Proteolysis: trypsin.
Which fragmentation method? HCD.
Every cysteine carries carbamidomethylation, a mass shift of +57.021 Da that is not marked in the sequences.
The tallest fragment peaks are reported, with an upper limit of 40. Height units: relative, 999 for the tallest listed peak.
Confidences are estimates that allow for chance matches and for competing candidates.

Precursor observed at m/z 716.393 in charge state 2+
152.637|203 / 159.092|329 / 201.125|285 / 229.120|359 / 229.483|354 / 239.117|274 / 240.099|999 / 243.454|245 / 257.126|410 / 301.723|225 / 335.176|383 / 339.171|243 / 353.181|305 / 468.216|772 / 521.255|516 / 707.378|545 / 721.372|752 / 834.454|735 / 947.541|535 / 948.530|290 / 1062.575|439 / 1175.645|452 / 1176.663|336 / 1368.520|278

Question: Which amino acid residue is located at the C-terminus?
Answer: K = lysine.

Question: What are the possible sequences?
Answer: QQLDIISLWGMK [high]

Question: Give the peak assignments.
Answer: 159.092: Imm-W | 201.125: int IS | 229.120: int LD | 239.117: b2-H2O | 240.099: b2-NH3 | 257.126: b2 | 335.176: y3 | 353.181: b3-NH3 | 468.216: b4-NH3 | 521.255: y4 | 707.378: precursor-H2O²⁺ | 721.372: y6 | 834.454: y7 | 947.541: y8 | 1062.575: y9 | 1175.645: y10